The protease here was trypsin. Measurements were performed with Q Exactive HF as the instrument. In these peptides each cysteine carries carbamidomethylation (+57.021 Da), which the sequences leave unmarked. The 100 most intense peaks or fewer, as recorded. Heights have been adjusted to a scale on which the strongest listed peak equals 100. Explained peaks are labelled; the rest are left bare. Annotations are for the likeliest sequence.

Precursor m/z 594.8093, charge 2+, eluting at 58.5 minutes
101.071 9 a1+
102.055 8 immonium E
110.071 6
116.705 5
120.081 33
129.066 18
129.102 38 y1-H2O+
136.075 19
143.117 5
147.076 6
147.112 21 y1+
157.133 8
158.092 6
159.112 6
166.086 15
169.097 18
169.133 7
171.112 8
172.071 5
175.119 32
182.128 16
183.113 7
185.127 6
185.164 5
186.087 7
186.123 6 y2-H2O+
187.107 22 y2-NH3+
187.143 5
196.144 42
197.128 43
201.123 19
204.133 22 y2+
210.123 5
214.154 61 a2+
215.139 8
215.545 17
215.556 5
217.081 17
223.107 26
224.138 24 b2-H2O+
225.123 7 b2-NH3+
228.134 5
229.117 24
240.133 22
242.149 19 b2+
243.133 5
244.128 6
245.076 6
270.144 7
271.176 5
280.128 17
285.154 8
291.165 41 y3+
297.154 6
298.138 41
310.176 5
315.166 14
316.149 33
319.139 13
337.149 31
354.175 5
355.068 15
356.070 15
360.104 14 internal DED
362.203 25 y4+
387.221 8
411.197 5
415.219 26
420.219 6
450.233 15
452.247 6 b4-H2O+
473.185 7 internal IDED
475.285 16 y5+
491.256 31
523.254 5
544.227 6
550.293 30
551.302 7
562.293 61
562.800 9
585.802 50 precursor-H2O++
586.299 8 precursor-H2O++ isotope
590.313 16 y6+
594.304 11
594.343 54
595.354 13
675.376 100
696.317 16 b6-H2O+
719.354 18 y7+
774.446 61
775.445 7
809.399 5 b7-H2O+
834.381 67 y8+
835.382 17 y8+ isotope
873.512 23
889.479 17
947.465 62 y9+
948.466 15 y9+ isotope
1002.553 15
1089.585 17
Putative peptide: QIIDEDLASGK
Posterior probability: 99%
Lower-ranked matches: none close
PTMs: none; Calculated mass: 1187.6034 Da; Precursor mass error: +0.6 ppm; Intensity explained: 33%; Measured neutral mass: 1187.604 Da; Residues whose order the peaks leave open: Q1-I2
Looks chimeric with: VSEVVLAASGTR, 2+, precursor 594.83. Ions: y1+ 175.119, b3+ 316.149, b4+ 415.219, y4+ 420.219, y5+ 491.256, y6+ 562.293, y7+ 675.376, y8+ 774.446, y9+ 873.512, y10+ 1002.553, y11+ 1089.585